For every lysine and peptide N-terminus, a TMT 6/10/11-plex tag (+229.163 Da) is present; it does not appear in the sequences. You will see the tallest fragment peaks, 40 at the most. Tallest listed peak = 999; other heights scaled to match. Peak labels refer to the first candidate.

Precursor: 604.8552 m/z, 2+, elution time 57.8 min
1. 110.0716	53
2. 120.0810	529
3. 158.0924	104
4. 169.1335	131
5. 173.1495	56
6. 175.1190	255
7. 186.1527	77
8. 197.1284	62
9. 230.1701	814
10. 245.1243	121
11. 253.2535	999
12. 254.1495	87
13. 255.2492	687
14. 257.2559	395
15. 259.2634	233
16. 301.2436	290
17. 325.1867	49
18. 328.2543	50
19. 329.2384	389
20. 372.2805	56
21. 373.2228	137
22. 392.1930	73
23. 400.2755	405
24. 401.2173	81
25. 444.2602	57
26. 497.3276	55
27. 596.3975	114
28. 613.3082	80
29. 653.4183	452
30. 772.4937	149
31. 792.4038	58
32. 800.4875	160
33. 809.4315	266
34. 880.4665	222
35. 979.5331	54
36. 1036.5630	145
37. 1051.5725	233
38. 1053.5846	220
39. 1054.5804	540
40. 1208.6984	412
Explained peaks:
mz,ion
175.12,y(1)+ +R
613.31,y(5)+
809.43,y(7)+ +PV
880.47,y(8)+ +A
329.24,b(1)+ +V
400.28,b(2)+ +A
497.33,b(3)+ +P
596.40,b(4)+ +V
653.42,b(5)+ +G
800.49,b(6)+ +F
158.09,y(1)-NH3+
245.12,y(2)-NH3+
392.19,y(3)-NH3+
792.40,y(7)-NH3+
301.24,a(1)+
372.28,a(2)+
772.49,a(6)+
1208.70,precursor+
254.15,PVG internal
325.19,APVG internal
401.22,PVGF internal
120.08,imm. F
230.17,tag ion
Suggested sequence: VAPVGFFSR 0.99
Modifications: only the fixed ones; Elemental formula: C55[13C]4H90N13[15N]O13; Calculated monoisotopic mass: 1207.6916 Da; Error: +3.5 ppm; Share of listed intensity explained: 56%; Backbone bonds with an ion: 7 of 8; Organism: Pisum sativum

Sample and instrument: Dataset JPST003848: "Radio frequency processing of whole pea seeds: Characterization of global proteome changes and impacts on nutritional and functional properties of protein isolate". Origin (species): Lathyrus oleraceus subsp. oleraceus. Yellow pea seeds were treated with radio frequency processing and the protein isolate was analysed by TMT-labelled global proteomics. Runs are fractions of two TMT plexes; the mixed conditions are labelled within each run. Experimental condition: material: seed protein isolate. The proteins had been digested by trypsin. Note that the instrument was Q Exactive.